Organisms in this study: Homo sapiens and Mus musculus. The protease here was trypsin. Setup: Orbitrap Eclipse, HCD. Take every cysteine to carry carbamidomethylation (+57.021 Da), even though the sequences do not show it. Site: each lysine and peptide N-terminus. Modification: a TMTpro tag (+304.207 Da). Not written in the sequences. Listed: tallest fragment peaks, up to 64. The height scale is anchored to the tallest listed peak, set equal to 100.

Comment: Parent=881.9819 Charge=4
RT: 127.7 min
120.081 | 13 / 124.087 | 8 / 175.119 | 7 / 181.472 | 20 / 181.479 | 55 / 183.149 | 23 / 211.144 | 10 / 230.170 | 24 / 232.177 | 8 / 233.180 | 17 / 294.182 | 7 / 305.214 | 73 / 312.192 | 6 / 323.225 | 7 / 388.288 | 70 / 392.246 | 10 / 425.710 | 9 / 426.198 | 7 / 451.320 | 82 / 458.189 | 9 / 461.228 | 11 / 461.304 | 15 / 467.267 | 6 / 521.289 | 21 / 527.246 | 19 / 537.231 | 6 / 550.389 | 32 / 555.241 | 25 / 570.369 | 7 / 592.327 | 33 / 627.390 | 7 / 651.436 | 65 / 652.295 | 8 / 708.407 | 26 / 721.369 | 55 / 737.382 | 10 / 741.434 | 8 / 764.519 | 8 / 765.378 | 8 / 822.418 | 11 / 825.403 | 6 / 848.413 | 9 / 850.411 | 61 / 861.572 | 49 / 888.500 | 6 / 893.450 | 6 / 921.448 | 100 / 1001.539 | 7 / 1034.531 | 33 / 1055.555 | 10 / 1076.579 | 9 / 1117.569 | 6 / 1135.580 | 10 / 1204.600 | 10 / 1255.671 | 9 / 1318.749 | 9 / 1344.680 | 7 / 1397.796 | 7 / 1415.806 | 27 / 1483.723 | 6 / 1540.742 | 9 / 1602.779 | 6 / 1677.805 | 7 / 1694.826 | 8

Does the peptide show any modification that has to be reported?
No, nothing to report.

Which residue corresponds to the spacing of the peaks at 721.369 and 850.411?
Gap of 129.042 observed, consistent with residue mass 129.043 for glutamate (E).

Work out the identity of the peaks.
m/z 451.32: y1 +K
m/z 550.39: y2 +V
m/z 651.44: y3 +T
m/z 764.52: y4 +I
m/z 861.57: y5 +P
m/z 1318.75: y10
m/z 1415.81: y11 +P
m/z 708.41: y11^2+
m/z 392.25: b1 +S
m/z 521.29: b2 +E
m/z 592.33: b3 +A
m/z 721.37: b4 +E
m/z 850.41: b5 +E
m/z 921.45: b6 +A
m/z 1034.53: b7 +I
m/z 1135.58: b8 +T
m/z 1483.72: b11 +SFN
m/z 1540.74: b12 +G
m/z 1677.81: b13 +H
m/z 1055.56: b14^2+ +K
m/z 1397.80: y11-18
m/z 1117.57: b8-18
m/z 1204.60: b9-18
m/z 822.42: a5
m/z 893.45: a6
m/z 183.15: int(PI-28)
m/z 211.14: int(PI)
m/z 294.18: int(PIT-18)
m/z 312.19: int(PIT)
m/z 426.20: int(PPGSS)
m/z 458.19: int(PGSSE)
m/z 555.24: int(PPGSSE)
m/z 570.37: int(HK)
m/z 627.39: int(GHK)
m/z 741.43: int(NGHK)
m/z 120.08: F immonium
m/z 305.21: whole tag

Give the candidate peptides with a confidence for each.
SEAEEAITSFNGHKPPGSSEPITVK, probability 99%

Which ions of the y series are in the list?
y1, y2, y3, y4, y5, y10 and y11.

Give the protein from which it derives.
ELAV-like protein 1 (ELAVL1, Q15717, Homo sapiens), residues 158 to 182 (shared; other genes: 1).

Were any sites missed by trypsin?
Count: 0.